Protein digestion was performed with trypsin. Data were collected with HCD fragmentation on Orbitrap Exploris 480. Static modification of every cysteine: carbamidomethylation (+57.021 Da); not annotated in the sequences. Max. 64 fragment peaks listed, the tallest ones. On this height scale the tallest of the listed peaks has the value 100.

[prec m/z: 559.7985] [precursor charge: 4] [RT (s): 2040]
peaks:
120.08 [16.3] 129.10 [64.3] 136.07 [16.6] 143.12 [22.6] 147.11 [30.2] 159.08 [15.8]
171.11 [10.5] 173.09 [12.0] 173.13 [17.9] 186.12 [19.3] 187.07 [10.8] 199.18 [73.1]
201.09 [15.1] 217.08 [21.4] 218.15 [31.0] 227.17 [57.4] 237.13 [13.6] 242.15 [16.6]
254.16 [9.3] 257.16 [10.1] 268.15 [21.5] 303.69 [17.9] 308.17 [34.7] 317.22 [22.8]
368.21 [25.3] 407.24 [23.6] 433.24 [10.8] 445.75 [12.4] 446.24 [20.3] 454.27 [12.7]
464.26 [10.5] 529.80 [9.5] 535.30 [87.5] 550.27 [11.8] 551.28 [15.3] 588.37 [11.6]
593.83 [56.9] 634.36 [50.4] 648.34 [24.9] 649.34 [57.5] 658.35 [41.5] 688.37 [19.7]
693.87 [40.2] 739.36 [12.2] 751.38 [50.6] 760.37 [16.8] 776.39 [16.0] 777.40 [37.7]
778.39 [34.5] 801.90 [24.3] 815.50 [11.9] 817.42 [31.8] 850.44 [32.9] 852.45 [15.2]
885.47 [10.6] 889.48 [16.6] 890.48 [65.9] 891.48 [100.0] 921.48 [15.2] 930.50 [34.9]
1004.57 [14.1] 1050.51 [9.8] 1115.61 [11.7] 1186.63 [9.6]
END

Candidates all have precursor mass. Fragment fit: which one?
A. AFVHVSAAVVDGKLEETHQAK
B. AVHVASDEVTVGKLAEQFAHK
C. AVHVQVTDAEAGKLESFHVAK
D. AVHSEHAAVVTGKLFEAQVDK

C, namely AVHVQVTDAEAGKLESFHVAK. Compare the matched b and y ions: 3 for A, 4 for B, 24 for C and 4 for D.

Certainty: very high
Peak labels:
imm(F)	120.08
y1-H2O	129.10
a2	143.12
y1	147.11
DA-CO internal	159.08
b2	171.11
AE-CO internal	173.09
GK internal	186.12
DA internal	187.07
AE internal	201.09
TD internal	217.08
y2	218.15
VH internal	237.13
AGK internal	257.16
b5²⁺	268.15
b3	308.17
y3	317.22
b7²⁺	368.21
b4	407.24
y4	454.27
VHVQ internal	464.26
y9²⁺	529.80
b5	535.30
y11²⁺	593.83
b6	634.36
y12-H2O²⁺	649.34
y12²⁺	658.35
y6	688.37
y13²⁺	693.87
y14²⁺	751.38
y15²⁺	801.90
y7	817.42
b8	850.44
b9	921.48
y8	930.50
b10	1050.51
y10	1115.61